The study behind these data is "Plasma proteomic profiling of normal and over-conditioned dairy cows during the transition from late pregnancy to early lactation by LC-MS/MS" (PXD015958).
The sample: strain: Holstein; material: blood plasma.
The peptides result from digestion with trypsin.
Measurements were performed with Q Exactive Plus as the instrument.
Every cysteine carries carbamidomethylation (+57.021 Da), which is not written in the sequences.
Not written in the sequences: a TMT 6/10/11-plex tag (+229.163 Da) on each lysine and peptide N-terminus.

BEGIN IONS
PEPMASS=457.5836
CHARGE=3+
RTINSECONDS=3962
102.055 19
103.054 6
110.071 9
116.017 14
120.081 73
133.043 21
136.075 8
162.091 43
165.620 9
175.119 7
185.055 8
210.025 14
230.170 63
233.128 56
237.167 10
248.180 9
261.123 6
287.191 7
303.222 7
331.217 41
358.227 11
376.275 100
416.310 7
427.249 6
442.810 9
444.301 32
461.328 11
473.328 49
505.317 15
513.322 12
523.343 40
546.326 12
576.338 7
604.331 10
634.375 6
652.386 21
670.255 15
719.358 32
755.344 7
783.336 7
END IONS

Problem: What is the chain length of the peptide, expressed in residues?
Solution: Its length is 7 residues.

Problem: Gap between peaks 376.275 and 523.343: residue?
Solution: A difference of 147.068 is observed; it matches phenylalanine (F), residue mass 147.068.

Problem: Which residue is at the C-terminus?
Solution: Lysine, i.e. K.

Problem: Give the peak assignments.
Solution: 376.275 = y1 | 523.343 = y2 | 652.386 = y3 | 331.217 = b1 | 444.301 = b2 | 604.331 = b3 | 719.358 = b4 | 634.375 = y3-H2O | 303.222 = a1 | 416.310 = a2 | 576.338 = a3 | 102.055 = Imm-E | 120.081 = Imm-F | 133.043 = Imm-C(cam) | 230.170 = tag ion

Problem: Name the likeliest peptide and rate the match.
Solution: TLCDEFK (secure)

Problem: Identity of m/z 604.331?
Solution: Peak m/z 604.331 -> b3: the first 3 residues (TLC), charge 1+.

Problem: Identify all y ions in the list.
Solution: y1, y2 and y3.